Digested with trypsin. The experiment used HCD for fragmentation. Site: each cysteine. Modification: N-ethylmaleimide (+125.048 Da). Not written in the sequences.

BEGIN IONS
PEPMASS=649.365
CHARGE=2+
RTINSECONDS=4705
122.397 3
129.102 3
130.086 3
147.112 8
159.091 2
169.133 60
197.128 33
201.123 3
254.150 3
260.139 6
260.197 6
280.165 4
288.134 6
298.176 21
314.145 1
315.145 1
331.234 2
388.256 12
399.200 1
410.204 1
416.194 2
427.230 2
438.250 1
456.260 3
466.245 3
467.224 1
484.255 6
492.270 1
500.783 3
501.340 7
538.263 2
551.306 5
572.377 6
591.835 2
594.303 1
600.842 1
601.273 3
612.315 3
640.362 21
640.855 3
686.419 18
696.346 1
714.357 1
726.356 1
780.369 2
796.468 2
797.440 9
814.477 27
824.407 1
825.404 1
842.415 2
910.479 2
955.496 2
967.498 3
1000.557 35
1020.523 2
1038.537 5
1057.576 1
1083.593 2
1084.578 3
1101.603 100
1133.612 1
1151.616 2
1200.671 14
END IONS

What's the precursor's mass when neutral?
That works out to 1296.715 Da: (m/z − 1.00728) × 2.

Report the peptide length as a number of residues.
Its length is 12 residues.

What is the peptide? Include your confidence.
PVTWQNALGAIK
Confidence: firm, 99%

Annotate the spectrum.
y10+ at 1101.603 | a2+ at 169.133 | y9+ at 1000.557 | b2+ at 197.128 | y8+ at 814.477 | b3+ at 298.176 | precursor-H2O++ at 640.362 | y7+ at 686.419 | y11+ at 1200.671 | y4+ at 388.256 | y1+ at 147.112 | y5+ at 501.340 | y6+ at 572.377 | TW internal at 288.134 | b4+ at 484.255 | TW-CO internal at 260.139 | y2+ at 260.197 | b10+ at 1038.537 | y10++ at 551.306 | b3-H2O+ at 280.165 | y1-NH3+ at 130.086 | y1-H2O+ at 129.102 | precursor-NH3++ at 640.855 | a4+ at 456.260 | y10-NH3+ at 1084.578 | b9+ at 967.498 | b5+ at 612.315 | b4-H2O+ at 466.245 | y9++ at 500.783 | VT internal at 201.123 | y3+ at 331.234 | immonium W at 159.091 | b10-H2O+ at 1020.523 | y10-H2O+ at 1083.593 | b8+ at 910.479 | QNAL internal at 427.230 | TWQ internal at 416.194 | y11-H2O++ at 591.835 | b11+ at 1151.616 | b7-NH3+ at 780.369 | WQ internal at 315.145 | QNA internal at 314.145 | y9-NH3++ at 492.270 | b6+ at 726.356 | b5-H2O+ at 594.303 | y11++ at 600.842 | b11-H2O+ at 1133.612

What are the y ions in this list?
y1, y2, y3, y4, y5, y6, y7, y8, y9, y10 and y11.

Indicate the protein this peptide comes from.
NADH-ubiquinone oxidoreductase 78 kDa subunit, mitochondrial (FGENESH: predicted gene_3.235, A0A0K3CAL9, Rhodotorula toruloides), residues 346 to 357; the same sequence is also encoded elsewhere (other genes: 3).